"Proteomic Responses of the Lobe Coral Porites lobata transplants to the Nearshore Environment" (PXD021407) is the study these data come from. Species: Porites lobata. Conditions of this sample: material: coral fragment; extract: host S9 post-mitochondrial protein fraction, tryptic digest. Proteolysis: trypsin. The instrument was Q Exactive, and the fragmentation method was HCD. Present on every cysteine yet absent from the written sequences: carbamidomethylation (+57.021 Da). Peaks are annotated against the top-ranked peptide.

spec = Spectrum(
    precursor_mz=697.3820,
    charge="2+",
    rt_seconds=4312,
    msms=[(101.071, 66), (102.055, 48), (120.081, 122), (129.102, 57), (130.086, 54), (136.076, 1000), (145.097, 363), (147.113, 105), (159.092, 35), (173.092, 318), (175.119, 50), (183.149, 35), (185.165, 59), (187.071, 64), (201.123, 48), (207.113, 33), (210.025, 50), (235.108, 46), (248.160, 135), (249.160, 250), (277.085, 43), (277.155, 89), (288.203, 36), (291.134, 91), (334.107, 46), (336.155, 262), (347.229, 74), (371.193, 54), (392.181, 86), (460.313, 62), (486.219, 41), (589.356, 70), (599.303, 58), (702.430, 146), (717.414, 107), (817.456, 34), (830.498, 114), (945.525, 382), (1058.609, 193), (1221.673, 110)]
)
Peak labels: 147.113 -> y1, 248.160 -> y2, 347.229 -> y3, 460.313 -> y4, 589.356 -> y5, 717.414 -> y6, 830.498 -> y7, 945.525 -> y8, 1058.609 -> y9, 1221.673 -> y10, 173.092 -> b2, 336.155 -> b3, 129.102 -> y1-H2O, 130.086 -> y1-NH3, 145.097 -> a2, 201.123 -> internal-VT, 207.113 -> internal-AY-CO, 235.108 -> internal-AY, 249.160 -> internal-YL-CO, 277.155 -> internal-YL, 371.193 -> internal-LQE, 392.181 -> internal-YLD, 486.219 -> internal-DLQE, 101.071 -> imm(Q), 102.055 -> imm(E), 136.076 -> imm(Y)
Candidate: TAYLDLQELVTK (confidence 99%)
Theoretical neutral mass: 1392.7500 Da | Precursor error: -0.4 ppm | Share of listed intensity explained: 83% | Backbone bonds with an ion: 10 of 11 | Source protein: Tubulin-specific chaperone A (PLOB_00018712, A0ABN8NHF9) | Taxon: Porites lobata | Measured neutral mass: 1392.749 Da